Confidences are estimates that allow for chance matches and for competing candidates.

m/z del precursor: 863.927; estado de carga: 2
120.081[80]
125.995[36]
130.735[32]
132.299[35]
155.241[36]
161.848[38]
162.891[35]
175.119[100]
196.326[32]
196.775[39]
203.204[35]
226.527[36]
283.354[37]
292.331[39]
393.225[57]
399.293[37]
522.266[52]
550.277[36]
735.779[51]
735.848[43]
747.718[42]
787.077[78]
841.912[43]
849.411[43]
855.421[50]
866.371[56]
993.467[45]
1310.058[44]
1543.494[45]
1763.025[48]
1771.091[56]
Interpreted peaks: y1 +R (175.119) | y3 +AF (393.225) | y4 +E (522.266) | y8 (993.467) | b7 (849.411) | imm. F (120.081)
ID: TTVFERDQVEEAFR
P(correct): 90%
Modifications: none | Elemental formula: C75H115N21O26 | Monoisotopic mass: 1725.8322 Da | Share of listed intensity explained: 26% | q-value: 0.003

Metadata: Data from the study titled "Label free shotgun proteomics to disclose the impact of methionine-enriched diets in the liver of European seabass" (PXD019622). The sample originates from Dicentrarchus labrax. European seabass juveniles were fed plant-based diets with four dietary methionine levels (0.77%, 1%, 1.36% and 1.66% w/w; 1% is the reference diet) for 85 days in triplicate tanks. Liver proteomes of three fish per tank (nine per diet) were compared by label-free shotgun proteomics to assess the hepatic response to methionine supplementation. Peptides were produced with trypsin as the protease. Instrument used: Q Exactive.